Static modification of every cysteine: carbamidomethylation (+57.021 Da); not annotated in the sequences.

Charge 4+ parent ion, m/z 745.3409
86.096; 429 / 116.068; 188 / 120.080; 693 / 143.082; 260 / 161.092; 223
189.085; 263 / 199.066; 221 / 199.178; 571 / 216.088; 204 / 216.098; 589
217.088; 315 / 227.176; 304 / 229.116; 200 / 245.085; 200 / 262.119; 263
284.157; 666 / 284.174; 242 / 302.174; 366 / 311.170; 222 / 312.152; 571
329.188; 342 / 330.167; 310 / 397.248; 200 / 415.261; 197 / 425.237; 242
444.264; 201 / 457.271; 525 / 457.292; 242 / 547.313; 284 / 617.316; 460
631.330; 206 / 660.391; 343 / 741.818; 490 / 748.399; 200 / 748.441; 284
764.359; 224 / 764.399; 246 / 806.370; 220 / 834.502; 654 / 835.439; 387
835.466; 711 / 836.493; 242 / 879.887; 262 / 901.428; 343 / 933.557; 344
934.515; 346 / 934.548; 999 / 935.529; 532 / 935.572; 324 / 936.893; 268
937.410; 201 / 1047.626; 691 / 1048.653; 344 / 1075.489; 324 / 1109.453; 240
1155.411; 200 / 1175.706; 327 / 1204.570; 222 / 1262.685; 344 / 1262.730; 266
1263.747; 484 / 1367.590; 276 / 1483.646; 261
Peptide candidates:
  STLIDTLFNTNFEDYESSHFCPNVK (very high)
Elemental formula: C132H192N32O45S; Monoisotopic mass: 2977.3440 Da; Precursor mass error: -3.2 ppm; Cleavages seen: 12 of 24; Measured neutral mass: 2977.334 Da
What each peak is: L/I immonium (86.096) | F immonium (120.080) | a2 (161.092) | b2 (189.085) | b3-H2O (284.157) | b3 (302.174) | PNV internal (311.170) | IDT-H2O internal (312.152) | IDT internal (330.167) | b4-H2O (397.248) | b4 (415.261) | y4 (457.271) | y5 (617.316) | b6 (631.330) | y12^2 (741.818) | y14^2 (879.887) | y7 (901.428) | y15^2 (936.893) | y9 (1075.489) | y18-NH3^2 (1109.453) | y11 (1367.590)

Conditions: Species: Homo sapiens. Experimental condition: material: induced pluripotent stem cells; strain: 32R1-P32. The enzyme used for digestion was trypsin. The peptides were measured on TripleTOF 5600.